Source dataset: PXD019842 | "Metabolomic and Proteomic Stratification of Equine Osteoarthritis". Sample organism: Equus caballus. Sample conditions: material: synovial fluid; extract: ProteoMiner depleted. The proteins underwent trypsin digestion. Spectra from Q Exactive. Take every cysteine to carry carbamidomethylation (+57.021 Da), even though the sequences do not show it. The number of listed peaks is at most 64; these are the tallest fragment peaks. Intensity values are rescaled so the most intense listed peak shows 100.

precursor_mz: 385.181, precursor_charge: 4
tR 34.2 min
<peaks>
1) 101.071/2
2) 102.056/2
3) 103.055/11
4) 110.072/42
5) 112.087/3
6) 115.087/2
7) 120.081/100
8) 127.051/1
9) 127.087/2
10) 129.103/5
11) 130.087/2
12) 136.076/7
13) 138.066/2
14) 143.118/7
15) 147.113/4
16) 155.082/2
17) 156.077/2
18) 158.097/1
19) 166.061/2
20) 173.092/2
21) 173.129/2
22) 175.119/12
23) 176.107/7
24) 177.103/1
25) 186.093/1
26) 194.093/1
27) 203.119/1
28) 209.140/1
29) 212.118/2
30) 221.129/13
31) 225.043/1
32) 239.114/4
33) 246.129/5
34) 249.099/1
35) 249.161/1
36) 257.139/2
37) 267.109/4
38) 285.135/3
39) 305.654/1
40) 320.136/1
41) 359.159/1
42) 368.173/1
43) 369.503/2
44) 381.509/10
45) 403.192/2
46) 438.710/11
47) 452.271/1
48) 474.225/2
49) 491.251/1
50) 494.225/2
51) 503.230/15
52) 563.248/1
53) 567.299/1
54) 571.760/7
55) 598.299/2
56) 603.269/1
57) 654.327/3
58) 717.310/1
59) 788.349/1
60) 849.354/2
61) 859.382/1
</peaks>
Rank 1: FTFHEAANECRR, confident, 99%
PTMs: only the fixed ones
Elemental formula: C65H96N22O20S
Monoisotopic mass: 1536.6892 Da
Cleavages seen: 6 of 11
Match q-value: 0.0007
Species: Equus caballus
Neutral mass: 1536.695 Da
Assigned peaks:
- 102.056: imm(E)
- 110.072: imm(H)
- 112.087: imm(R-NH3)
- 120.081: imm(F)
- 175.119: y1
- 221.129: a2
- 239.114: int. HE-CO
- 246.129: y3++
- 249.099: int. HE-H2O
- 257.139: int. FH-CO
- 267.109: int. HE
- 285.135: int. FH
- 359.159: y5-NH3++
- 381.509: y9+++
- 403.192: y6++
- 438.710: y7++
- 474.225: y3-NH3
- 491.251: y3
- 494.225: y8-H2O++
- 503.230: y8++
- 563.248: y9-NH3++
- 571.760: y9++
- 603.269: y4-NH3
- 717.310: y5-NH3
- 788.349: y6-NH3
- 859.382: y7-NH3